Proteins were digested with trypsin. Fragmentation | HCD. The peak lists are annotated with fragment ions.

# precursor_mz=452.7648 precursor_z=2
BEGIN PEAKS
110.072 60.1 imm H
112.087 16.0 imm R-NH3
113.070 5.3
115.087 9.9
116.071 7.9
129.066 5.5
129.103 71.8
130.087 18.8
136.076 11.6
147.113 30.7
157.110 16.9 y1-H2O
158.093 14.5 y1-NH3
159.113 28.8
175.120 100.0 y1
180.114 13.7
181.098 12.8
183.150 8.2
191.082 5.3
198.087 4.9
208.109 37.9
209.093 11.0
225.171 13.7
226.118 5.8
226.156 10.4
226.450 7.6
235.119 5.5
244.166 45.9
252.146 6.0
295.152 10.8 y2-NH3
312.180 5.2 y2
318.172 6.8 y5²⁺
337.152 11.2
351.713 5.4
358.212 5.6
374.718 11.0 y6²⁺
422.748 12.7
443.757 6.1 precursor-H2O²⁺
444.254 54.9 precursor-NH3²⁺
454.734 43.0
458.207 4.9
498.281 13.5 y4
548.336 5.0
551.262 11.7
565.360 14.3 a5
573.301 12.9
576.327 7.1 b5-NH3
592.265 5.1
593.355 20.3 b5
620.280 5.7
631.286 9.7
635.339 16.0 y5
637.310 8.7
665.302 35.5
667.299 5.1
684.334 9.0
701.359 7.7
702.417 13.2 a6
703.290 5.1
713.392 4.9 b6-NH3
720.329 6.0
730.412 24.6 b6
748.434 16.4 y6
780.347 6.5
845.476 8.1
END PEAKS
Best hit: RIHSVHR, moderate, 70%; or RLHSVHR, very weak, 30%
Observed mass: 903.515 Da